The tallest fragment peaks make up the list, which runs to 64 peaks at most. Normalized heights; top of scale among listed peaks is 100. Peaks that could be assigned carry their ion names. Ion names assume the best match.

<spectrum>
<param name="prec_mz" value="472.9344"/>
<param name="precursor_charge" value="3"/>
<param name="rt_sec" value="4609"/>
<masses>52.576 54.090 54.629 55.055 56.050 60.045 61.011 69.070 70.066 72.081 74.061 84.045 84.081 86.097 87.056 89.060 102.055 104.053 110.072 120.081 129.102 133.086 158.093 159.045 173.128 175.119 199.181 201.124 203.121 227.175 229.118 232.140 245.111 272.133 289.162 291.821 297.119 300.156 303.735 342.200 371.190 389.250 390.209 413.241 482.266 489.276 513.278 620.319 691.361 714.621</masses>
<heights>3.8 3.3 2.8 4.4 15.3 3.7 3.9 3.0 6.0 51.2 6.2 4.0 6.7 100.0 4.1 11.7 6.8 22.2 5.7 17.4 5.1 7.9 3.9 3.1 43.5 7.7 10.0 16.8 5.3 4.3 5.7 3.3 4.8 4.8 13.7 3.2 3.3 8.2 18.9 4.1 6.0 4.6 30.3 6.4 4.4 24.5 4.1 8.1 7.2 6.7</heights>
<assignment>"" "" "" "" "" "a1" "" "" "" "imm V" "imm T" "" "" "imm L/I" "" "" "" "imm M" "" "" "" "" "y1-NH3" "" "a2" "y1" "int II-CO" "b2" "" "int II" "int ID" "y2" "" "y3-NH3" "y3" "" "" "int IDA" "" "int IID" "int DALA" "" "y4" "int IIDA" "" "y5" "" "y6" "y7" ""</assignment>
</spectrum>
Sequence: SIIIDALAMVTGGR
Conf.: 99%
Calculated mass: 1415.7806 Da
Share of listed intensity explained: 70%
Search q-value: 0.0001
Precursor neutral mass: 1415.781 Da
Residues whose order the peaks leave open: S1-I2, I3-L7

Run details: Sample source (organism): Fructobacillus tropaeoli. Sample conditions: strain: CRL 2034; material: cell-free extract; medium: MRSf; time: 24 h growth; extract: size-exclusion chromatography selenium peak fraction, trypsin digest. Digestion: trypsin. MS/MS on Q Exactive HF, fragmentation by HCD.